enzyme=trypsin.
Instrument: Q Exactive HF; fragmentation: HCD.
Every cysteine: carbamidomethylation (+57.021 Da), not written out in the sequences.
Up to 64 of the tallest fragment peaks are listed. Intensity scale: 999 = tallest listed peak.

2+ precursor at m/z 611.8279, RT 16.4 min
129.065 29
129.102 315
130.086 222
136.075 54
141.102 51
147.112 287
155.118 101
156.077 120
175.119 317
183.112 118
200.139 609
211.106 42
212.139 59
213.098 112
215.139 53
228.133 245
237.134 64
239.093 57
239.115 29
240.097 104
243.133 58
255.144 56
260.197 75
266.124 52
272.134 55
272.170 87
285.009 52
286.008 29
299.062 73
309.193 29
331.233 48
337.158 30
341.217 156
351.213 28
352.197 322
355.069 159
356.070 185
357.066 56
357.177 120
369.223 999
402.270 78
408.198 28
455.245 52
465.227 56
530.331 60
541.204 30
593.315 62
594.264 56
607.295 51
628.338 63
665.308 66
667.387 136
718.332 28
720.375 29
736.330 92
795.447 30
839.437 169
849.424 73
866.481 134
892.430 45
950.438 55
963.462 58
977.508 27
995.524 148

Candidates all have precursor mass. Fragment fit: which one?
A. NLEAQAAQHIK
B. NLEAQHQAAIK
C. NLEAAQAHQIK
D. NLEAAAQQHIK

Choose B, NLEAQHQAAIK. The b and y ions that match come to 9 for A, 13 for B, 8 for C and 8 for D.

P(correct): 0.99
Labelled peaks: 147.112 is y1, 260.197 is y2, 331.233 is y3, 402.270 is y4, 530.331 is y5, 667.387 is y6, 795.447 is y7, 866.481 is y8, 995.524 is y9, 228.133 is b2, 357.177 is b3, 892.430 is b8, 963.462 is b9, 129.102 is y1-H2O, 130.086 is y1-NH3, 977.508 is y9-H2O, 211.106 is b2-NH3, 200.139 is a2, 408.198 is int HQAA